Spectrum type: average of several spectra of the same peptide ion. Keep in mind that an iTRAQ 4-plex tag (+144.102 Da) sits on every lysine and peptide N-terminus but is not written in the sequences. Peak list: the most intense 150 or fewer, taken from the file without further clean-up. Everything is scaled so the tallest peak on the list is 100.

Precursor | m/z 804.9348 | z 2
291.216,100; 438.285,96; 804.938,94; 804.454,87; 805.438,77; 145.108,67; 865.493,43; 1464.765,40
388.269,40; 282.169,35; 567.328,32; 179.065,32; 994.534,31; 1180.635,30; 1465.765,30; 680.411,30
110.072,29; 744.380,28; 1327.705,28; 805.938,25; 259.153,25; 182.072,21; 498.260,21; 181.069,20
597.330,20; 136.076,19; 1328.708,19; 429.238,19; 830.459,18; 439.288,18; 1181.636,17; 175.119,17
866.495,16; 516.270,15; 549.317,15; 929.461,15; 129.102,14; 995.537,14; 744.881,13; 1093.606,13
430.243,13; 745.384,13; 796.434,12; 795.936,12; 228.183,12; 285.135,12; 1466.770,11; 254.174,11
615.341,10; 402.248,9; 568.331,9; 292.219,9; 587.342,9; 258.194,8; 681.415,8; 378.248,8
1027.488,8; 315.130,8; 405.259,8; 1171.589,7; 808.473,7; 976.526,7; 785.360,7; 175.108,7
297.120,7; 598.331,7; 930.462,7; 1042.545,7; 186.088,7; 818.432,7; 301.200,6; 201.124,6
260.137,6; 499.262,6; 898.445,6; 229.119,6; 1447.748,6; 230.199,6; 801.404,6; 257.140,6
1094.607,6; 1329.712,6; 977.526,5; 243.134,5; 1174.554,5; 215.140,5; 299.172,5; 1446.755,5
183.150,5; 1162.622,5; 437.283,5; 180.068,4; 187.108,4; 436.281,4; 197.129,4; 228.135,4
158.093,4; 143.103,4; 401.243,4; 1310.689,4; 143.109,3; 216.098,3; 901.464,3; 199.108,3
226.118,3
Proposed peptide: HFSVEGQLEFK, very strong
Modified residues: only the fixed ones | Chemical formula: C69[13C]6H113N17[15N]2O20 | Bond coverage: 10 of 10
Annotated peaks: y_1 +K = 291.216; y_2 +F = 438.285; y_3 +E = 567.328; y_4 +L = 680.411; y_5 +Q = 808.473; y_6 +G = 865.493; y_7 +E = 994.534; y_8 +V = 1093.606; y_9 +S = 1180.635; y_10 +F = 1327.705; b_1 +H = 282.169; b_2 +F = 429.238; b_3 +S = 516.270; b_4 +V = 615.341; b_5 +E = 744.380; b_6 +G = 801.404; b_7 +Q = 929.461; b_8 +L = 1042.545; b_9 +E = 1171.589; y_3-H2O = 549.317; y_7-H2O = 976.526; y_9-H2O = 1162.622; y_10-NH3 = 1310.689; b_3-H2O = 498.260; b_4-H2O = 597.330; a_1 = 254.174; a_2 = 401.243; a_4 = 587.342; a_7 = 901.464; parent-H2O²⁺ = 795.936; parent²⁺ = 804.938; int GQ-CO = 158.093; int GQ = 186.088; int SV = 187.108; int VE-CO = 201.124; int LE-CO = 215.140; int VE = 229.119; int LE = 243.134; int EGQ-H2O = 297.120; int GQL = 299.172; int EGQ = 315.130; imm H = 110.072; whole tag = 145.108; y_1 13C = 292.219; y_2 13C = 439.288; b_3-H2O 13C = 499.262; y_3 13C = 568.331; b_4-H2O 13C = 598.331; y_4 13C = 681.415; b_5 13C = 745.384; parent-H2O²⁺ 13C = 796.434; parent²⁺ 13C = 805.438; parent²⁺ 13C2 = 805.938; y_6 13C = 866.495; b_7 13C = 930.462; y_7-H2O 13C = 977.526; y_7 13C = 995.537; y_8 13C = 1094.607; y_9 13C = 1181.636; y_10 13C = 1328.708; y_10 13C2 = 1329.712

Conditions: organism=Plasmodium falciparum. Fragmented using HCD.